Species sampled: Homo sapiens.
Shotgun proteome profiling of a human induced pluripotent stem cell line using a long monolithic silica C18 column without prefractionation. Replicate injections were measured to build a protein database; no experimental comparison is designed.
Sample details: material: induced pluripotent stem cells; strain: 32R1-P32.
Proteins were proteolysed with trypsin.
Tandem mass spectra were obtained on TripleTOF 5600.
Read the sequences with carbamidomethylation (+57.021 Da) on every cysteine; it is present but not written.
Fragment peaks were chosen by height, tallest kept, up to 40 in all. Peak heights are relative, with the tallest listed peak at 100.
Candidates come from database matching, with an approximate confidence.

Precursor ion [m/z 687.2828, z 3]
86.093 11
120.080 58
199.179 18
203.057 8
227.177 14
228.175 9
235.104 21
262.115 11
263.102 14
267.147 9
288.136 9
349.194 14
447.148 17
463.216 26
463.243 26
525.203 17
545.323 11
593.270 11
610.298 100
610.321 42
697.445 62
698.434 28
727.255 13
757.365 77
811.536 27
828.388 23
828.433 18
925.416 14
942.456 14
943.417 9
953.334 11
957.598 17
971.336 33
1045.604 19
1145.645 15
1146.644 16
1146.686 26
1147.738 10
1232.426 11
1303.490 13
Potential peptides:
1. FDFDSDEDFNAFFNSSR (confidence 0.99)
Modified residues: none | Formula: C92H118N22O33 | Bond coverage: 8 of 16 | Protein's organism: Homo sapiens | Measured neutral mass: 2058.827 Da | Order not shown by the fragments: F1-D2, F3-D4, S5-D6, E7-D8, F13-R17
Annotated peaks: imm. F = 120.080, a2 = 235.104, b2 = 263.102, y8-NH3^2 = 463.216, b4 = 525.203, y5-NH3 = 593.270, y5 = 610.298, b6 = 727.255, y6 = 757.365, y7 = 828.388, y8-NH3 = 925.416, y8 = 942.456, b8-H2O = 953.334, b8 = 971.336, b10 = 1232.426, b11 = 1303.490